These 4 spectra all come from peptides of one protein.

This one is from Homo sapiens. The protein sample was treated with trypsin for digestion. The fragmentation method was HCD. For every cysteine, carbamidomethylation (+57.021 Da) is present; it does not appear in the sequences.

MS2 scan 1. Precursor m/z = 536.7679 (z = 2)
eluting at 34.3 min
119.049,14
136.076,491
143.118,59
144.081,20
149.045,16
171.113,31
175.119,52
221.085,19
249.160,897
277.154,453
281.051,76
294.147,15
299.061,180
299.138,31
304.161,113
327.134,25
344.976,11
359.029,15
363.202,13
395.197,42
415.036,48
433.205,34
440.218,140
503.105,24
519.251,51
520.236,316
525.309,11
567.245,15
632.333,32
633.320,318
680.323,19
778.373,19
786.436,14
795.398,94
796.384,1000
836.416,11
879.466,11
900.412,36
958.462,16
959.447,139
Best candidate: IYYLSQ[Deamidated]ER (99%)
Annotation: y(6) (796.384) | a(2) (249.160) | immonium Y (136.076) | b(2) (277.154) | y(5) (633.320) | y(4) (520.236) | b(3) (440.218) | y(7) (959.447) | y(2) (304.161) | y(1) (175.119) | y(3) (433.205) | YY-CO internal (299.138) | YY internal (327.134) | y(6)-H2O (778.373)

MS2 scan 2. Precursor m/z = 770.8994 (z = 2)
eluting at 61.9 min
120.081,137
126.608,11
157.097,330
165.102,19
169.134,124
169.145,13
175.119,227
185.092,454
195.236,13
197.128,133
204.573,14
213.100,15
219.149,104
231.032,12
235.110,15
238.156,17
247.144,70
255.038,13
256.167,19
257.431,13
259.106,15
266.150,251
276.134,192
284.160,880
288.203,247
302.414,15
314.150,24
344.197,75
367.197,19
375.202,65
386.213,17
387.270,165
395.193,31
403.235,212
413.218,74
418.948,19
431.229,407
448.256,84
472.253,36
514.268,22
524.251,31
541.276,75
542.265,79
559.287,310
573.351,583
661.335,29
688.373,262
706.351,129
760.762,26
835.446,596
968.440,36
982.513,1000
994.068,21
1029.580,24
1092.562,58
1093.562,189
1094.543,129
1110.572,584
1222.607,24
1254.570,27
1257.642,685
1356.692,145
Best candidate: SPVFQFFDWVLR (99%)
Annotation: y(7) (982.513) | b(3) (284.160) | y(9) (1257.642) | y(6) (835.446) | y(8) (1110.572) | y(4) (573.351) | b(2) (185.092) | b(4) (431.229) | a(2) (157.097) | b(5) (559.287) | y(5) (688.373) | b(3)-H2O (266.150) | y(2) (288.203) | y(1) (175.119) | a(4) (403.235) | FQ internal (276.134) | y(3) (387.270) | immonium F (120.081) | PV internal (197.128) | b(6) (706.351) | PV-CO internal (169.134) | VF-CO internal (219.149) | b(5)-NH3 (542.265) | PVF internal (344.197) | b(5)-H2O (541.276) | b(4)-H2O (413.218) | VF internal (247.144) | VFQ internal (375.202) | y(8)-H2O (1092.562) | PVFQ internal (472.253) | DWVL internal (514.268) | a(3) (256.167)

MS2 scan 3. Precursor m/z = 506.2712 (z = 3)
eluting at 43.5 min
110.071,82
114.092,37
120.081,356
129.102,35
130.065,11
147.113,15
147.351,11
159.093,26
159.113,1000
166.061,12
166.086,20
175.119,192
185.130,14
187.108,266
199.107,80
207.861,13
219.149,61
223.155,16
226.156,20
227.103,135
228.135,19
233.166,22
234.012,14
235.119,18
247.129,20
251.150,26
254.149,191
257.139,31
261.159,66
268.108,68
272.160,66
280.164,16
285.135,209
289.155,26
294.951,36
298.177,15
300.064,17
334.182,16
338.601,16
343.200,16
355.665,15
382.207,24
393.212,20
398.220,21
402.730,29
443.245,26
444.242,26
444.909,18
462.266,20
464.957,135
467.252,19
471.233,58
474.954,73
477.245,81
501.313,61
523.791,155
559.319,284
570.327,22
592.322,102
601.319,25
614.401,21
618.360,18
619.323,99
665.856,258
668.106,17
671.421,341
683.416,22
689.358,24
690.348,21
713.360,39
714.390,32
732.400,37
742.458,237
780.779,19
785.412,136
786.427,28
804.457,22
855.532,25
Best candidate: SVFHIEWSSIRR (99%)
Annotation: a(2) (159.113) | immonium F (120.081) | b(2) (187.108) | y(10)++ (665.856) | FH internal (285.135) | y(1) (175.119) | y(8)++ (523.791) | y(9)++ (592.322) | immonium H (110.071) | b(4) (471.233) | b(6) (713.360) | FH-CO internal (257.139) | y(6)++ (402.730) | y(6)-H2O (786.427) | HI internal (251.150) | y(10)+++ (444.242) | immonium W (159.093) | y(6) (804.457) | FHI internal (398.220) | y(7)++ (467.252) | y(5) (618.360) | b(3) (334.182) | HI-CO internal (223.155)

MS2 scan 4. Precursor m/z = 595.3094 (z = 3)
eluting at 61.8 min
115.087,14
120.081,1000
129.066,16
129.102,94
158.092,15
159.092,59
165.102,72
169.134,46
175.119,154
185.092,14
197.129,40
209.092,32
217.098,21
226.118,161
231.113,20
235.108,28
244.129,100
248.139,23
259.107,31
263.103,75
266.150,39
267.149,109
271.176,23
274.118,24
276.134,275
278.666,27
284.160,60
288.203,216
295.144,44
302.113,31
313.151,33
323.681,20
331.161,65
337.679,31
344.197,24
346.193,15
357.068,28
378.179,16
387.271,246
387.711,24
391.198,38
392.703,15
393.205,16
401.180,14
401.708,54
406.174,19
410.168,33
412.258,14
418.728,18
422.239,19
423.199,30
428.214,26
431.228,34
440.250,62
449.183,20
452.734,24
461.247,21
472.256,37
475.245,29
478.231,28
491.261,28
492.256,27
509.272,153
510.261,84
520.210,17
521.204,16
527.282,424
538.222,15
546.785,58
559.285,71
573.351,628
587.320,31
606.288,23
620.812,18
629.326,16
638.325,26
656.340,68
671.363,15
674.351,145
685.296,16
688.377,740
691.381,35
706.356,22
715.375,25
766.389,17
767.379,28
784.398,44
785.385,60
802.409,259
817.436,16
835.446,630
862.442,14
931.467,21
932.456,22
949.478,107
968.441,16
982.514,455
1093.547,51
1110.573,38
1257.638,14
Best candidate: DKSPVFQFFDWVLR (99%)
Annotation: immonium F (120.081) | y(5) (688.377) | y(6) (835.446) | y(4) (573.351) | y(7) (982.514) | b(5) (527.282) | FQ internal (276.134) | b(7) (802.409) | y(3) (387.271) | y(2) (288.203) | b(2)-H2O (226.118) | y(1) (175.119) | b(5)-H2O (509.272) | b(6) (674.351) | FF-CO internal (267.149) | b(8) (949.478) | b(2) (244.129) | FD internal (263.103) | b(6)-H2O (656.340) | b(3) (331.161) | SPV internal (284.160) | b(7)-NH3 (785.385) | immonium W (159.092) | y(8)-H2O++ (546.785) | b(7)++ (401.708) | y(8)-NH3 (1093.547) | PV-CO internal (169.134) | b(7)-H2O (784.398) | FF internal (295.144) | PV internal (197.129) | SPV-H2O internal (266.150) | y(8) (1110.573) | PVFQ internal (472.256) | SPVF internal (431.228) | b(3)-H2O (313.151) | FFD internal (410.168) | b(6)++ (337.679) | DW internal (302.113) | b(8)++ (475.245) | FD-CO internal (235.108) | y(4)-NH3++ (278.666) | b(4) (428.214) | DW-CO internal (274.118) | PVF internal (344.197) | b(10)++ (606.288) | FQ-CO internal (248.139) | y(2)-NH3 (271.176) | b(8)-NH3 (932.456) | b(8)-H2O (931.467) | FDW internal (449.183) | y(9)-NH3++ (620.812) | PVFQFF internal (766.389) | y(9)++ (629.326) | y(6)-H2O (817.436) | b(7)-H2O++ (392.703) | y(1)-NH3 (158.092) | KSPV internal (412.258) | DWV internal (401.180) | y(9) (1257.638) | SP internal (185.092)

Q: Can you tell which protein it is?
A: Urea transporter 2 (SLC14A2, Q15849).

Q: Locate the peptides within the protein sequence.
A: SVFHIEWSSIRR (477-488), DKSPVFQFFDWVLR (573-586), SPVFQFFDWVLR (575-586), IYYLSQER (897-904).

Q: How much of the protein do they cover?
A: Together they cover 34 out of 920 residues (4%).